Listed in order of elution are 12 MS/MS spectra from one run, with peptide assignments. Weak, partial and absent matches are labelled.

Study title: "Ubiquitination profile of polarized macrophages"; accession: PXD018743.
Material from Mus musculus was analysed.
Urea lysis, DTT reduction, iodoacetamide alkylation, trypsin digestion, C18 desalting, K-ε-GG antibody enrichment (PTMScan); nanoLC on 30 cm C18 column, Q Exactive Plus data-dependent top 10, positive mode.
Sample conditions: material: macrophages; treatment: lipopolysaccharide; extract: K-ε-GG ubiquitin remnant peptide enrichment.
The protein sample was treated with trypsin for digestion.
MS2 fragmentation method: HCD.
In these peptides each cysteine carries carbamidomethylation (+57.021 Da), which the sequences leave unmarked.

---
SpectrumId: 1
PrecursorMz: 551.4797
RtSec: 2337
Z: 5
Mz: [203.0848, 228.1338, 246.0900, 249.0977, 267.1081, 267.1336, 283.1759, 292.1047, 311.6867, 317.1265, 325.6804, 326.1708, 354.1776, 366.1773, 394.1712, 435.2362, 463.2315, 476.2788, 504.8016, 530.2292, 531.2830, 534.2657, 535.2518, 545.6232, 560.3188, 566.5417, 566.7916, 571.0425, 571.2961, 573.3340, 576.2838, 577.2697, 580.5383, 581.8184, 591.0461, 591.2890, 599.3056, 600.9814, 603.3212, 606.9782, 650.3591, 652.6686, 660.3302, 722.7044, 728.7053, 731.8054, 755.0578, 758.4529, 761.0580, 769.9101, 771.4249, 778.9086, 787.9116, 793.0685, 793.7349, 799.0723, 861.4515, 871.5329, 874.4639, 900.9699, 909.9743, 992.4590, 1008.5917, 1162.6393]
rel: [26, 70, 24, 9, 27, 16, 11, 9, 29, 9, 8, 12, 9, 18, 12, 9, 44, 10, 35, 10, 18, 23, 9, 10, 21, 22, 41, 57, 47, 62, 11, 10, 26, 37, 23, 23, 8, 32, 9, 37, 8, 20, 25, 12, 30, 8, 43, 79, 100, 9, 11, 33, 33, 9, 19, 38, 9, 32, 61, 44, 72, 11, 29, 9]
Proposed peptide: GVAM[Oxidation]NPVEHPFGGGNHQHIGKPSTIR - fair or GVAMNPVEHPFGGGNH[Oxidation]QHIGKPSTIR - speculative
Source protein: Large ribosomal subunit protein uL2 (Rpl8, P62918)
Peaks accounted for, taking the likeliest candidate: 228.1338: b3; 283.1759: int(GKP); 326.1708: int(PVE); 366.1773: int(VEH); 463.2315: int(PVEH); 476.2788: y4; 504.8016: y9(2+); 560.3188: y10-NH3(2+); 573.3340: y5; 758.4529: y7; 793.7349: y22(3+); 871.5329: y8; 1008.5917: y9

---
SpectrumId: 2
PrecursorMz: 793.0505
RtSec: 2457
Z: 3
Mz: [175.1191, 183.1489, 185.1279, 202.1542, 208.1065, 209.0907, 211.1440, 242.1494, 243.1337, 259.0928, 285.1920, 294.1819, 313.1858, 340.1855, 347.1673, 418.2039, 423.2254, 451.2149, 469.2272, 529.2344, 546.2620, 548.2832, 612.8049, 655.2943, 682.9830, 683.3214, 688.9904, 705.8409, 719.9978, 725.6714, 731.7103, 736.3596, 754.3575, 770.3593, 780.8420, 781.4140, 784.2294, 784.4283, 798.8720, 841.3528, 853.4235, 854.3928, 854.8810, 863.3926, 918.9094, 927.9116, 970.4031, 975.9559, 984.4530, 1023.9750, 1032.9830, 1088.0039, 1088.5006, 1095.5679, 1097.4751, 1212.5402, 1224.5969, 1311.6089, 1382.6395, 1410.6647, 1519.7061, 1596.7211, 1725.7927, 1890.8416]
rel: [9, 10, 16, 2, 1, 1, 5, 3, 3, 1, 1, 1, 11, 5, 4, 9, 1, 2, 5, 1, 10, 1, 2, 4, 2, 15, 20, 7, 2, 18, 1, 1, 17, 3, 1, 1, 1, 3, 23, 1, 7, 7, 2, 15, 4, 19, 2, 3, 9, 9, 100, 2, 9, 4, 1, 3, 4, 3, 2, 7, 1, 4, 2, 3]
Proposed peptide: ALQPLEEGEGEEK[GG]VAHQAGDR - firm
Cleavages seen: 17 of 20; Source protein: Major vault protein (Mvp, Q9EQK5)
Peaks accounted for: 175.1191: y1; 183.1489: int(PL-CO); 185.1279: b2; 211.1440: int(PL); 242.1494: int(LQ); 243.1337: int(LE); 259.0928: int(EE); 285.1920: a3; 313.1858: b3; 340.1855: int(PLE); 347.1673: y3; 418.2039: y4; 469.2272: int(PLEE); 529.2344: y5-NH3; 546.2620: y5; 548.2832: y9(2+); 612.8049: y10(2+); 655.2943: int(PLEEGE); 683.3214: y6; 688.9904: y18(3+); 705.8409: y12(2+); 754.3575: y7; 770.3593: y13(2+); 781.4140: b7; 798.8720: y14(2+); 853.4235: y8; 854.3928: y15-H2O(2+); 854.8810: y15-NH3(2+); 863.3926: y15(2+); 918.9094: y16-H2O(2+); 927.9116: y16(2+); 975.9559: y17-NH3(2+); 984.4530: y17(2+); 1023.9750: y18-H2O(2+); 1032.9830: y18(2+); 1088.0039: y19-H2O(2+); 1088.5006: y19-NH3(2+); 1095.5679: y9; 1224.5969: y10; 1410.6647: y12; 1596.7211: y14; 1725.7927: y15

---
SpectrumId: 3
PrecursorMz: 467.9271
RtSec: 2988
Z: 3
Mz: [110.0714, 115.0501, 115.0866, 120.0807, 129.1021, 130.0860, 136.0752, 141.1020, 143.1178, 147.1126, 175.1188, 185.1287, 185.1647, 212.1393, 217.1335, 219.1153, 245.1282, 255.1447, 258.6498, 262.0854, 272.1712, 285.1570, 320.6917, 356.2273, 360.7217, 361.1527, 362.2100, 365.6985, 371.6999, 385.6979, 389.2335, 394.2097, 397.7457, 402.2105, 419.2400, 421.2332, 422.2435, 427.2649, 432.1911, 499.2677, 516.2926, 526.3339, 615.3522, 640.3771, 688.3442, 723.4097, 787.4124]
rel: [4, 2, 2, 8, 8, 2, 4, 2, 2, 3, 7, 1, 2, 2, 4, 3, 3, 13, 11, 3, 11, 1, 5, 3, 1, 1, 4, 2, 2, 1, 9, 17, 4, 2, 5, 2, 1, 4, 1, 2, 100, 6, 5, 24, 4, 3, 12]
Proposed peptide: K[GG]LAVNM[Oxidation]VPFPR - firm
Cleavages seen: 9 of 10
Peaks accounted for: 120.0807: F immonium; 175.1188: y1; 185.1287: int(LA); 217.1335: int(PF-CO); 245.1282: int(PF); 255.1447: y2-NH3; 258.6498: y4(2+); 262.0854: int(NM[Oxidation]); 272.1712: y2; 285.1570: int(AVN); 320.6917: b5(2+); 356.2273: b2; 361.1527: int(VNM[Oxidation]); 385.6979: b6-NH3(2+); 394.2097: b6(2+); 402.2105: y3-NH3; 419.2400: y3; 427.2649: b3; 432.1911: int(AVNM[Oxidation]); 499.2677: y4-NH3; 516.2926: y4; 526.3339: b4; 640.3771: b5; 723.4097: b6-CH4SO; 787.4124: b6

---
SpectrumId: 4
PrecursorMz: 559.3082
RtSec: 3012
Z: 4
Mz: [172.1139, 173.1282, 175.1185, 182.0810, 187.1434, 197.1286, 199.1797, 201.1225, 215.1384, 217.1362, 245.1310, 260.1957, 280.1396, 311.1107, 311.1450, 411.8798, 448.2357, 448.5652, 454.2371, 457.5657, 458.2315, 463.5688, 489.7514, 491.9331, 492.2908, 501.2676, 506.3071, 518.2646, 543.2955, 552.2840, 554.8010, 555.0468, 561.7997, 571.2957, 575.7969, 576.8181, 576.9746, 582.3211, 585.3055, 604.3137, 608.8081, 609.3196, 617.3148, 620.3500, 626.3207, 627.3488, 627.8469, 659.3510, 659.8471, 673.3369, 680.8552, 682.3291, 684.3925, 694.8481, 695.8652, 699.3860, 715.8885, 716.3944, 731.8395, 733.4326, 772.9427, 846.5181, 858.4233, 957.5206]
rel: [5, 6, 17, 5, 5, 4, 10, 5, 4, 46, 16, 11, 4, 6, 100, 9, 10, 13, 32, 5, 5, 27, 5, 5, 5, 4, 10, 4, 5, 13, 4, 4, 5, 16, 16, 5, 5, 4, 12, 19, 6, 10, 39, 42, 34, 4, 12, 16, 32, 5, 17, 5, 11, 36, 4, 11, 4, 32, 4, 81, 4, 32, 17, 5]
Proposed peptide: RRPVMSNHTATHILNFALR - good
Cleavages seen: 8 of 18; Source protein: Alanine--tRNA ligase, cytoplasmic (Aars1, Q8BGQ7)
Peaks accounted for: 175.1185: y1; 463.5688: b12(3+); 489.7514: b8(2+); 492.2908: y8(2+); 501.2676: b13(3+); 506.3071: y4; 554.8010: parent-H2O(4+); 555.0468: parent-NH3(4+); 575.7969: b10(2+); 576.9746: b15(3+); 617.3148: b11-H2O(2+); 620.3500: y5; 626.3207: b11(2+); 694.8481: b12(2+); 733.4326: y6; 846.5181: y7

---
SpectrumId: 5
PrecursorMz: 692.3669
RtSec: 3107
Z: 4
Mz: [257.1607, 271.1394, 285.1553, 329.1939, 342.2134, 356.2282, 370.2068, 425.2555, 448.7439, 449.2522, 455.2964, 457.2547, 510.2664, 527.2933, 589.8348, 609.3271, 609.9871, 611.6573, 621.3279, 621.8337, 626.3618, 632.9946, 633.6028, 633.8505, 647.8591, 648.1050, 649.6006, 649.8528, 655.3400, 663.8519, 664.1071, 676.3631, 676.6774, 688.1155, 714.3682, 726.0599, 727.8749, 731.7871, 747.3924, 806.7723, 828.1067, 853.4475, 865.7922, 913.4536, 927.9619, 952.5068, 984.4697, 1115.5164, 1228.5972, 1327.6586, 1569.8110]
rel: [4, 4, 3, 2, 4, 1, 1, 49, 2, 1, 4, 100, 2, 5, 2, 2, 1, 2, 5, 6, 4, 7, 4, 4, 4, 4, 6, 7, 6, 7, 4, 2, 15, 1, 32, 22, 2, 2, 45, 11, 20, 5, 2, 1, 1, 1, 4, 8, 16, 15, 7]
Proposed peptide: GNIK[GG]VLMATNRPDTLDPALM[Oxidation]RPGR - good
Cleavages seen: 10 of 23; Source protein: 26S proteasome regulatory subunit 7 (Psmc2, P46471)
Peaks accounted for: 257.1607: a3; 285.1553: b3; 329.1939: y3; 342.2134: int(K[GG]V); 356.2282: int(IK[GG]); 425.2555: y8-CH4SO(2+); 448.7439: y8-NH3(2+); 455.2964: int(IK[GG]V); 457.2547: y8(2+); 510.2664: b4-NH3; 527.2933: b4; 589.8348: y11-CH4SO(2+); 621.3279: y21(4+); 621.8337: y11(2+); 626.3618: b5; 632.9946: y17(3+); 647.8591: b11-H2O(2+); 649.6006: y22(4+); 649.8528: y22(4+) M+1; 676.3631: parent-CH4SO(4+); 676.6774: y18(3+); 688.1155: parent-NH3(4+); 714.3682: y19(3+); 727.8749: y13(2+); 747.3924: y20(3+); 828.1067: y21(3+); 865.7922: y22(3+)

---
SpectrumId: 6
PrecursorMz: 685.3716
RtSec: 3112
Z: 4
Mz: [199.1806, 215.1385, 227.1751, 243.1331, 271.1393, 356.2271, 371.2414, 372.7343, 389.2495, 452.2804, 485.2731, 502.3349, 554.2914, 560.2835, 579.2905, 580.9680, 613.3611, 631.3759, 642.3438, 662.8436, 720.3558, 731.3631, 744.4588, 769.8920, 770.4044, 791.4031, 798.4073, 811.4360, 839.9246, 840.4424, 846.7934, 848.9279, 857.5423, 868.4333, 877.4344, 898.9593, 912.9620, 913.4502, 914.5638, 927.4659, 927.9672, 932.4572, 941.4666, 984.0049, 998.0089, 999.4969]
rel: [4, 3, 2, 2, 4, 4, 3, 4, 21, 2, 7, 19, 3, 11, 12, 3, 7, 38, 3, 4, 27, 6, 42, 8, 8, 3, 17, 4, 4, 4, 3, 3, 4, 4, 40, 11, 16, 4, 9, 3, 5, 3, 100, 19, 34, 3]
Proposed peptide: IVSRPEELREDDVGTGAGLLEIK[GG]K - firm
Cleavages seen: 13 of 23; Source protein: T-complex protein 1 subunit gamma (Cct3, P80318)
Peaks accounted for: 199.1806: int(LL-CO); 215.1385: int(EL-CO); 227.1751: int(LL); 243.1331: int(EL); 356.2271: int(IK[GG]); 371.2414: y2-H2O; 372.7343: y5(2+); 389.2495: y2; 485.2731: int(EIK[GG]); 502.3349: y3; 613.3611: y4-H2O; 631.3759: y4; 662.8436: b11(2+); 720.3558: b12(2+); 744.4588: y5; 769.8920: b13(2+); 798.4073: b14(2+); 811.4360: b7; 839.9246: b15-H2O(2+); 848.9279: b15(2+); 857.5423: y6; 868.4333: b16-H2O(2+); 877.4344: b16(2+); 912.9620: b17(2+); 914.5638: y7; 932.4572: b18-H2O(2+); 941.4666: b18(2+); 998.0089: b19(2+)

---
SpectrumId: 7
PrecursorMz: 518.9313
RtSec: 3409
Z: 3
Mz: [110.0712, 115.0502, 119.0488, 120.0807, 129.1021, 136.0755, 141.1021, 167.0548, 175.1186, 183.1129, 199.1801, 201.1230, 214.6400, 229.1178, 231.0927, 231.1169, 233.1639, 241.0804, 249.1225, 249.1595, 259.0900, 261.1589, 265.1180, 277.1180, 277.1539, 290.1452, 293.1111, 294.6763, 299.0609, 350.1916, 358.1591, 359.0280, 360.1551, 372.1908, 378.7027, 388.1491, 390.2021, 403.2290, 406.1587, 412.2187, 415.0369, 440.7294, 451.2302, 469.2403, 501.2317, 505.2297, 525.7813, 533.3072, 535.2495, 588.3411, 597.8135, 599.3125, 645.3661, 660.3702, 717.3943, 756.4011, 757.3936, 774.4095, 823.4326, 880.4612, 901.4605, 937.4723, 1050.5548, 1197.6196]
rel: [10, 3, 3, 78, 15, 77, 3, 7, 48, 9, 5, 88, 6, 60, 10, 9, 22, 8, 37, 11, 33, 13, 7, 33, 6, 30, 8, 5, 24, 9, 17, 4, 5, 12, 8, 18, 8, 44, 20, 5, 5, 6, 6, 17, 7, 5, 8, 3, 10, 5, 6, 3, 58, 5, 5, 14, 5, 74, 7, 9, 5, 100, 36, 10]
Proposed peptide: VEEFLYEK[GG]LDR - firm
Cleavages seen: 9 of 10; Source protein: Endophilin-B2 (Sh3glb2, Q8R3V5)
Peaks accounted for: 120.0807: F immonium; 136.0755: Y immonium; 175.1186: y1; 201.1230: a2; 229.1178: b2; 233.1639: int(FL-CO); 241.0804: int(EE-H2O); 249.1225: int(EF-CO); 249.1595: int(LY-CO); 259.0900: int(EE); 261.1589: int(FL); 265.1180: int(YE-CO); 277.1180: int(EF); 277.1539: int(LY); 290.1452: y2; 293.1111: int(YE); 358.1591: b3; 372.1908: int(EFL-H2O); 378.7027: y5-H2O(2+); 388.1491: int(EEF-H2O); 390.2021: int(EFL); 403.2290: y3; 406.1587: int(EEF); 469.2403: y6(2+); 505.2297: b4; 525.7813: y7(2+); 535.2495: int(YEK[GG]); 599.3125: y8(2+); 645.3661: y4; 756.4011: y5-H2O; 774.4095: y5; 937.4723: y6; 1050.5548: y7; 1197.6196: y8

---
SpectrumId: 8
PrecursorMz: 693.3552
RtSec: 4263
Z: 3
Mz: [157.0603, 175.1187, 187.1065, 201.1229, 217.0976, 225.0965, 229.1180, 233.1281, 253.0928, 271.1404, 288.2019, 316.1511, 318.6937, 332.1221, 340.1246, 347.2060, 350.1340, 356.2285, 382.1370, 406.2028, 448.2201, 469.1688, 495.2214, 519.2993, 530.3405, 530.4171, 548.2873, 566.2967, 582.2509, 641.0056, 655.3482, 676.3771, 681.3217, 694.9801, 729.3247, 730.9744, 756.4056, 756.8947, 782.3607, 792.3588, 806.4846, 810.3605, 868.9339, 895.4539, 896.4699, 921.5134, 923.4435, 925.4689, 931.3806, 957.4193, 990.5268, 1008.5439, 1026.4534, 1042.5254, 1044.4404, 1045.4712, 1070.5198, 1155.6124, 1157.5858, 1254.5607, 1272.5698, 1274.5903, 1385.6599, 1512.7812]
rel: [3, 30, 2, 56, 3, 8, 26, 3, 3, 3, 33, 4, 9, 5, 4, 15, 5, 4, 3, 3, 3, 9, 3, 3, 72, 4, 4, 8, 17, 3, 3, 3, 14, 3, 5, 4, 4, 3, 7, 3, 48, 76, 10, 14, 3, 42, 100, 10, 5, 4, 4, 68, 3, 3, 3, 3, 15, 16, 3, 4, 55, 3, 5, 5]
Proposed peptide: DLISHDELFSDIYK[GG]IR - firm
Cleavages seen: 13 of 15; Source protein: Translationally-controlled tumor protein (Tpt1, P63028)
Peaks accounted for: 175.1187: y1; 201.1229: a2; 225.0965: int(SH); 229.1180: b2; 253.0928: int(HD); 288.2019: y2; 316.1511: int(SDI); 332.1221: int(FSD-H2O); 340.1246: int(SHD); 347.2060: y4(2+); 350.1340: int(FSD); 356.2285: int(K[GG]I); 382.1370: int(HDE); 469.1688: int(SHDE); 495.2214: int(HDEL); 530.3405: y3; 548.2873: b5-H2O; 566.2967: b5; 676.3771: y4-NH3; 681.3217: b6; 756.8947: y11(2+); 792.3588: b7-H2O; 806.4846: y5; 810.3605: b7; 868.9339: y13(2+); 895.4539: a8; 921.5134: y6; 923.4435: b8; 925.4689: y14(2+); 990.5268: y7-H2O; 1008.5439: y7; 1042.5254: a9; 1070.5198: b9; 1155.6124: y8; 1254.5607: b11-H2O; 1272.5698: b11; 1385.6599: b12; 1512.7812: y11

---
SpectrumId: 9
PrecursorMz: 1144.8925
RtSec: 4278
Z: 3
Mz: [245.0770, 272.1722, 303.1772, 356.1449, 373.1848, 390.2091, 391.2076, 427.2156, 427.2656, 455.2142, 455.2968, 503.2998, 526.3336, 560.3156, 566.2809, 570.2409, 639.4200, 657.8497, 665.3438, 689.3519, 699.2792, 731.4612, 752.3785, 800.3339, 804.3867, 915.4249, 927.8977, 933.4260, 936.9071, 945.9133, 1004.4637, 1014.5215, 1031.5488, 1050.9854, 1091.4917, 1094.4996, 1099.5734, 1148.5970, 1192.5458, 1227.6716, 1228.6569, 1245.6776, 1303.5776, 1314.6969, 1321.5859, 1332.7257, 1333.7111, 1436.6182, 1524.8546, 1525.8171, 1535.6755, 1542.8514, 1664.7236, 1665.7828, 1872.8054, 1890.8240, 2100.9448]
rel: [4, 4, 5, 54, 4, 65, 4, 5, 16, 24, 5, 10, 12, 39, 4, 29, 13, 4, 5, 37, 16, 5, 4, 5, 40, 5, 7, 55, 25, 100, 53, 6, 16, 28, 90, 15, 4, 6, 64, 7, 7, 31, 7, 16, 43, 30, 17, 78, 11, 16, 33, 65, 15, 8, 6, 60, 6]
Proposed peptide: ALK[GG]VLDNYLTSPLPEEVDETSAEDEGISQR - firm
Cleavages seen: 21 of 29; Source protein: Chloride intracellular channel protein 1 (Clic1, Q9Z1Q5)
Peaks accounted for: 245.0770: int(DE); 303.1772: y2; 356.1449: int(PEE); 373.1848: y3-NH3; 390.2091: y3; 427.2656: b3; 455.2142: int(PEEV); 455.2968: int(LK[GG]V); 503.2998: y4; 526.3336: b4; 560.3156: y5; 566.2809: int(PLPEE); 570.2409: int(PEEVD); 639.4200: b5; 657.8497: b11-H2O(2+); 689.3519: y6; 699.2792: int(PEEVDE); 804.3867: y7; 915.4249: y8-H2O; 933.4260: y8; 936.9071: y17-H2O(2+); 945.9133: y17(2+); 1004.4637: y9; 1014.5215: b8-NH3; 1031.5488: b8; 1050.9854: y19(2+); 1091.4917: y10; 1094.4996: y20(2+); 1192.5458: y11; 1227.6716: b10-H2O; 1228.6569: b10-NH3; 1245.6776: b10; 1303.5776: y12-H2O; 1314.6969: b11-H2O; 1321.5859: y12; 1332.7257: b11; 1436.6182: y13; 1524.8546: b13-H2O; 1525.8171: b13-NH3; 1535.6755: y14; 1542.8514: b13; 1664.7236: y15; 1872.8054: y17-H2O; 1890.8240: y17; 2100.9448: y19

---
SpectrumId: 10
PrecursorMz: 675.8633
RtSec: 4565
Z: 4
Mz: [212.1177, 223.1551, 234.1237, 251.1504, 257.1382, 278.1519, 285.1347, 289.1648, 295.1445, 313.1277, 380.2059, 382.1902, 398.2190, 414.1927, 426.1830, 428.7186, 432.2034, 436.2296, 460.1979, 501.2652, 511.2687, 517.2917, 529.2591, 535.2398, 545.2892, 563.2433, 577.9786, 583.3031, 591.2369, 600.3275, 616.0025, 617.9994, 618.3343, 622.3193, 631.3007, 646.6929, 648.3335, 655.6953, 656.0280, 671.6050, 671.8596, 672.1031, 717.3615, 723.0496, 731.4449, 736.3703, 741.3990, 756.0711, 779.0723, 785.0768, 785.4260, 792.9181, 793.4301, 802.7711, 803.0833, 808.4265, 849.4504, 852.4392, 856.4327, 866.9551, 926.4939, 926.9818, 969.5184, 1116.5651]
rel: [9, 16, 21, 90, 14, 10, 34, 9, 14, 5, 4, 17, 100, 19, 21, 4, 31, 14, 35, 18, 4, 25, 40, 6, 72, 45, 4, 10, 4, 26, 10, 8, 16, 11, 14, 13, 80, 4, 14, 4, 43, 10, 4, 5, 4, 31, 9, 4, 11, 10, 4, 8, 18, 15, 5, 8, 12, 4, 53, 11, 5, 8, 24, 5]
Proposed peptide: LIRGWDDLFNKVKEHINSVSAMK - good
Cleavages seen: 10 of 22; Source protein: Cytoplasmic dynein 1 heavy chain 1 (Dync1h1, Q9JHU4)
Peaks accounted for: 278.1519: y2; 428.7186: b7(2+); 436.2296: y4; 577.9786: y15(3+); 617.9994: b15(3+); 618.3343: b15(3+) M+1; 622.3193: y6; 655.6953: b16(3+); 671.6050: parent-NH3(4+); 671.8596: y12(2+); 736.3703: y7; 741.3990: b6; 792.9181: y14(2+); 808.4265: b21(3+); 849.4504: y8; 856.4327: b7; 926.4939: b15(2+); 969.5184: b8; 1116.5651: b9

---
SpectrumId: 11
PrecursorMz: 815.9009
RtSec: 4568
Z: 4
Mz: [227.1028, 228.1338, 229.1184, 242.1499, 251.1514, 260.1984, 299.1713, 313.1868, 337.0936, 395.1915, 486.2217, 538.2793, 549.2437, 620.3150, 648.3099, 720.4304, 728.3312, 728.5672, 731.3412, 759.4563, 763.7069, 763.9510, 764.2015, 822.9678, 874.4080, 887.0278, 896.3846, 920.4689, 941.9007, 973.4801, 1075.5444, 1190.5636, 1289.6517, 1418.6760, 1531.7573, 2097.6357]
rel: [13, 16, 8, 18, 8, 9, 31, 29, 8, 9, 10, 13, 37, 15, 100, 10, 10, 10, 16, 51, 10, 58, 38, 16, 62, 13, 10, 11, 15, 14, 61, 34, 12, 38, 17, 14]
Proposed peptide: RDNYVPEVSALDQEIIEVDPDTK[GG]EMLK - good
Cleavages seen: 10 of 26; Source protein: Small ribosomal subunit protein eS17 (Rps17, P63276)
Peaks accounted for: 227.1028: int(PE); 229.1184: int(EV); 260.1984: y2; 486.2217: int(LDQE); 538.2793: y8(2+); 549.2437: b4; 620.3150: a5; 648.3099: b5; 728.3312: b6-NH3; 874.4080: b7; 973.4801: b8; 1075.5444: y8; 1190.5636: y9; 1289.6517: y10; 1418.6760: y11; 1531.7573: y12

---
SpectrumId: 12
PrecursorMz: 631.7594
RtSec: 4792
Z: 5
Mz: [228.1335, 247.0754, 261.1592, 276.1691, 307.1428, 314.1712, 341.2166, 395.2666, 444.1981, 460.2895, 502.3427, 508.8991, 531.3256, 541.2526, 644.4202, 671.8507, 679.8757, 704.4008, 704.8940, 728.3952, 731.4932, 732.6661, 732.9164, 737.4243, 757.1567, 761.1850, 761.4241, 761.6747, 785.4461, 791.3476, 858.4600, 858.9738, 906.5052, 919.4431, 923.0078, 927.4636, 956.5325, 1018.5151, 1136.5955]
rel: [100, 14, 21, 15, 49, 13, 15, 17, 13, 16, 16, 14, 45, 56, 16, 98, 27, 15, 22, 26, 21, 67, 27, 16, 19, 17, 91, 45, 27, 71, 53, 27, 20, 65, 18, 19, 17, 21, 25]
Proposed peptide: LNLVQRNVNIFKFIIPNIVKYSPHCK - good
Cleavages seen: 11 of 25; Source protein: L-lactate dehydrogenase A chain (Ldha, P06151)
Peaks accounted for: 228.1335: b2; 261.1592: int(IF); 276.1691: int(FK); 307.1428: y2; 341.2166: b3; 444.1981: y3; 541.2526: y4; 671.8507: y11(2+); 728.3952: y12(2+); 785.4461: b13-NH3(2+); 791.3476: y6; 858.4600: y14(2+); 919.4431: y7; 1018.5151: y8